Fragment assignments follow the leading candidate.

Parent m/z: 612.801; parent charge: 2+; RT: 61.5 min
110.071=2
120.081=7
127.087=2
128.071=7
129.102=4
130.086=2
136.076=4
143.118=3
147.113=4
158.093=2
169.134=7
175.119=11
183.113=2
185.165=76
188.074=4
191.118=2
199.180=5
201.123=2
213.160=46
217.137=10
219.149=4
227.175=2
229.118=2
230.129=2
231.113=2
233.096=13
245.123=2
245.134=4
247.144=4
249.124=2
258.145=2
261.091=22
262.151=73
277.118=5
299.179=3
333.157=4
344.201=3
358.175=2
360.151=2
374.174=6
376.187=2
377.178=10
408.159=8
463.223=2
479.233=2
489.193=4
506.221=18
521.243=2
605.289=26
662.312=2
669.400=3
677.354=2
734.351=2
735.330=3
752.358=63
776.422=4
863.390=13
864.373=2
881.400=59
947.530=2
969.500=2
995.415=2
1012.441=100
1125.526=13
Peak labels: y1+ 175.119; y2+ 262.151; y3+ 377.178; y4+ 506.221; y5+ 605.289; y6+ 752.358; y7+ 881.400; y8+ 1012.441; y9+ 1125.526; b2+ 213.160; b3+ 344.201; y1-NH3+ 158.093; y2-NH3+ 245.123; y3-NH3+ 360.151; y4-NH3+ 489.193; y6-H2O+ 734.351; y6-NH3+ 735.330; y7-H2O+ 863.390; y7-NH3+ 864.373; y8-NH3+ 995.415; a2+ 185.165; internal VE-CO 201.123; internal LM-CO 217.137; internal FV-CO 219.149; internal VE 229.118; internal ME-CO 233.096; internal LM 245.134; internal FV 247.144; internal EF-CO 249.124; internal ME 261.091; internal EF 277.118; internal EFV-H2O 358.175; internal LME 374.174; internal EFV 376.187; internal MEF 408.159; internal LMEF 521.243; imm. F 120.081
ID: VLMEFVEN[Deamidated]SR, 0.99
Modifications: deamidation on N8
Chemical formula: C53H85N13O18S
Protein match: Choline transporter-like protein 1 (SLC44A1, Q8WWI5)
Location: 621-630
Species: Homo sapiens
Precursor neutral mass: 1223.587 Da
Residues whose order the peaks leave open: none

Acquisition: Derived from Homo sapiens. The sample: clinical group: histologically normal; time: adult; material: frontal cortex; extract: basic reversed-phase peptide fractionation; method: basic reversed-phase fractionation, LTQ Orbitrap Elite; fraction: 11. The enzyme used for digestion was trypsin. Ions fragmented via HCD.